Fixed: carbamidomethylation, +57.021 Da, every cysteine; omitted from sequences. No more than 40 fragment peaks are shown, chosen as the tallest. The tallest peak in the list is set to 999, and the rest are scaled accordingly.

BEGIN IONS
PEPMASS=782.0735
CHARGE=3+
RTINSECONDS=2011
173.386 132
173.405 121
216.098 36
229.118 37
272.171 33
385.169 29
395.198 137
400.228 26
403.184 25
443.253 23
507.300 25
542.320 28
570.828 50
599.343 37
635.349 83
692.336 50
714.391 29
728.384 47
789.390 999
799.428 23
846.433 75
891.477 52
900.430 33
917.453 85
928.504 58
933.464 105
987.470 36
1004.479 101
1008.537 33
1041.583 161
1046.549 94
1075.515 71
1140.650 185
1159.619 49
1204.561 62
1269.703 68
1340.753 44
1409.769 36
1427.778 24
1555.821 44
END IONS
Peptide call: LDTIVKEELVEASQPYEQPR
How sure: 99%
Modified residues: none | Molecular formula: C103H166N26O36 | Bonds covered: 13 of 19 | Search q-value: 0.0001 | From protein: DNA topoisomerase (ATP-hydrolyzing) (gyrA, A0A0D8FTI6) | Neutral mass: 2343.199 Da
Fragment matches: [(789.390, "y6"), (1140.650, "b10"), (1041.583, "b9"), (395.198, "y6^2"), (1004.479, "y8"), (917.453, "y7"), (635.349, "b11^2"), (1075.515, "y9"), (1269.703, "b11"), (1204.561, "y10"), (928.504, "b8"), (692.336, "y5"), (570.828, "b10^2"), (1555.821, "b14"), (1340.753, "b12"), (229.118, "b2"), (216.098, "int SQ"), (1409.769, "b13-18"), (987.470, "y8-17"), (900.430, "y7-17"), (272.171, "y2"), (714.391, "b13^2"), (542.320, "b5"), (400.228, "y3"), (1427.778, "b13"), (443.253, "b4")]
Likely co-fragmented peptide: TDSVILSGEALTEAR/2 at m/z 781.41, with b4 403.184, y8 846.433, y9 933.464, y10 1046.549

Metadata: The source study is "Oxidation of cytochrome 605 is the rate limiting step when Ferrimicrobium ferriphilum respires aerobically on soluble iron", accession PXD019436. Species of origin: Ferrimicrobium acidiphilum DSM 19497. Digestion protease: trypsin. Instrument: Orbitrap Fusion; fragmentation: HCD.